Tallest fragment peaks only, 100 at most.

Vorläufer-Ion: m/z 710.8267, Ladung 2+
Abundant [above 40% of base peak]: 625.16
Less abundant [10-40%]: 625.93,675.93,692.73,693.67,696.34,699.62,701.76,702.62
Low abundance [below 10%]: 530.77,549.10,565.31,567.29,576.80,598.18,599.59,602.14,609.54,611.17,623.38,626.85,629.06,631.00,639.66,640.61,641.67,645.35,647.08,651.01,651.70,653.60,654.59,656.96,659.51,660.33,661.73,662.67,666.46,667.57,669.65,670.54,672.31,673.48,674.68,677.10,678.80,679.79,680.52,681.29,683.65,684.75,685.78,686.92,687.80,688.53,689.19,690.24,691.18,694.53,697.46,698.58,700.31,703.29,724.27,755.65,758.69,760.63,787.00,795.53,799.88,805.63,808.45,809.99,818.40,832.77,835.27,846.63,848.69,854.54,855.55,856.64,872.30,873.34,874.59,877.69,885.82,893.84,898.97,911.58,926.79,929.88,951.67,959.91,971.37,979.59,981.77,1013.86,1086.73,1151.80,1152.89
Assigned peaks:
567.29,b6
625.16,y11++
666.46,b7
701.76,parent-H2O++
702.62,parent-NH3++
Interpretation: GDPPEAVEYQGMK (confidence 75%)
Precursor neutral mass: 1419.639 Da

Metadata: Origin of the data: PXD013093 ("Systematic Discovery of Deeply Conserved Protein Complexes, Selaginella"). Sample origin: Selaginella moellendorffii. Sample details: run type: fraction series; material: green tissue; extract: native protein extract, size exclusion chromatography; fraction: SEC fraction 20. Proteins were subjected to digestion with trypsin. Mass spectrometer: Orbitrap Fusion Lumos. Fragments were measured at unit resolution, so match them within 0.5 m/z.